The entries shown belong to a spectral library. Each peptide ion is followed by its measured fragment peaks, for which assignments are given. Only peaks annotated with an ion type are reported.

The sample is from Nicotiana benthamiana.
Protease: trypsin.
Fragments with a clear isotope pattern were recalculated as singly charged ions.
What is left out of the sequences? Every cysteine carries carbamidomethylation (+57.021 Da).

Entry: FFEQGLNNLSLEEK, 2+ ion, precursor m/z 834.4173
(101.071 21) "Imm-Q" | (102.055 30) "Imm-E" | (120.081 100) "Imm-F" | (129.102 37) "y1-H2O" | (130.086 30) "y1-NH3" | (147.113 65) "y1" | (267.149 100) "a2" | (276.155 22) "y2" |
(295.144 67) "b2" | (605.314 45) "y5" | (832.442 23) "y7" | (946.485 46) "y8" | (1116.589 84) "y10" | (1227.623 26) "y11-NH3" | (1244.643 19) "y11" | (1373.690 30) "y12"
Certainty: 99%